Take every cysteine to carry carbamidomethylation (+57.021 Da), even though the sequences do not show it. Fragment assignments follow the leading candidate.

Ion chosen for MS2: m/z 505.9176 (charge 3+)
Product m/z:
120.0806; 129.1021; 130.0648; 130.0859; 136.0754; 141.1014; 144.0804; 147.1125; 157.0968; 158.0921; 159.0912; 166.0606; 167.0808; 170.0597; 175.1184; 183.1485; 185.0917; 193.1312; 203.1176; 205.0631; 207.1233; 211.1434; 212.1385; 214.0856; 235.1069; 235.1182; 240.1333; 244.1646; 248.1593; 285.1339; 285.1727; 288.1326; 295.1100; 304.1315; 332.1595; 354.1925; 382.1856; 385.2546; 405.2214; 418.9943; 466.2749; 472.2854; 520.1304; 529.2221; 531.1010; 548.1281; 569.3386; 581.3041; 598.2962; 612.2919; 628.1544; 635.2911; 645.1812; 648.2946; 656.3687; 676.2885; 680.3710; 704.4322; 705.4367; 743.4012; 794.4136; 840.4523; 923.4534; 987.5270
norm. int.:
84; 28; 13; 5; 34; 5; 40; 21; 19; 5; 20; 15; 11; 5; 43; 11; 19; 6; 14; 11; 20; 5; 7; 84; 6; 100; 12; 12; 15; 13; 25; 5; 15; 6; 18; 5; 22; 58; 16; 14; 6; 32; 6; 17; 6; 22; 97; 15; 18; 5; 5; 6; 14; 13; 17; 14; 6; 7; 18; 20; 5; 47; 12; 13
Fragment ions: {"y1 +R": 175.1184, "y3 +PL": 385.2546, "y3^2": 193.1312, "y4 +S": 472.2854, "y5 +P": 569.3386, "y5^2": 285.1727, "y6 +S": 656.3687, "y7 +S": 743.4012, "y8 +P": 840.4523, "y9 +F": 987.5270, "b2 +FM[Oxidation]": 295.1100, "b4 +PH": 529.2221, "b5 +F": 676.2885, "y1-NH3": 158.0921, "b5-CH4SO": 612.2919, "a5": 648.2946, "internal FPS": 332.1595, "internal PHF": 382.1856, "immonium F": 120.0806}
First choice: FM[Oxidation]PHFPSSPSPLR
Probability: 0.99
Mods: oxidation on M2 | Formula: C70H102N18O18S | Calculated monoisotopic mass: 1514.7340 Da | Share of listed intensity explained: 43% | Order taken from the database: F1-M2, P3-H4, P11-L12

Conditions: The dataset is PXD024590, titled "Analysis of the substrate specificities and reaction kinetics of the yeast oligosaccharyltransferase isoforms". Derived from Saccharomyces cerevisiae. Sample details: strain: BY4742 derivative; material: purified oligosaccharyltransferase complex; genotype: OST3 complex only (ost6 deletion, OST3 overexpression, OST4-1D4 tag); extract: tryptic peptides, EndoH deglycosylated. The proteins had been digested by trypsin. Peptides were fragmented with HCD and the spectra were recorded on Q Exactive.